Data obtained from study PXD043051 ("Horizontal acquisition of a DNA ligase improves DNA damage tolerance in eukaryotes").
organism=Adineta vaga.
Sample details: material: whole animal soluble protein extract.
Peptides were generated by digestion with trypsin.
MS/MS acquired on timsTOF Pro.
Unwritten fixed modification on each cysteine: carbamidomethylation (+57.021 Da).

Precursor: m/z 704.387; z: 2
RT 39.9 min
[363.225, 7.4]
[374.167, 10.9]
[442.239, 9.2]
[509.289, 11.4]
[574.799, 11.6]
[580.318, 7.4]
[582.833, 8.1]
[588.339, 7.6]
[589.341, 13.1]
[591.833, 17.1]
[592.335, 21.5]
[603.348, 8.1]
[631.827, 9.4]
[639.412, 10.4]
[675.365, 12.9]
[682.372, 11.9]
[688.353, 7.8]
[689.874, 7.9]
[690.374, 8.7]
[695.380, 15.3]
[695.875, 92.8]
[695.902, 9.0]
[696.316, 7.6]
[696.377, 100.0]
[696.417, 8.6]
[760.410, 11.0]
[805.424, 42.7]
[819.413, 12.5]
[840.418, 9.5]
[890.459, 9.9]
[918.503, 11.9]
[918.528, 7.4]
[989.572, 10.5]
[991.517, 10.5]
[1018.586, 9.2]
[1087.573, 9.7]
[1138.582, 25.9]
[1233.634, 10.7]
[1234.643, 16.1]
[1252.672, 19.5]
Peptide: RLFTASEIVSER
Probability correct: 0.99
Elemental formula: C61H102N18O20
Intensity explained: 62%
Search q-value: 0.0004
Measured neutral mass: 1406.759 Da
Order not fixed by the main ion series: R1-L2, S6-E7, S10-E11
Fragment ions:
y3-NH3: 374.167
b9++: 509.289
b5: 589.341
y5: 603.348
parent-H2O++: 695.380
parent-NH3++: 695.875
parent-NH3++ isotope: 696.377
b7: 805.424
y7: 819.413
y8: 890.459
b8: 918.503
y9: 991.517
b10-NH3: 1087.573
y10: 1138.582
b11: 1233.634
y11-NH3: 1234.643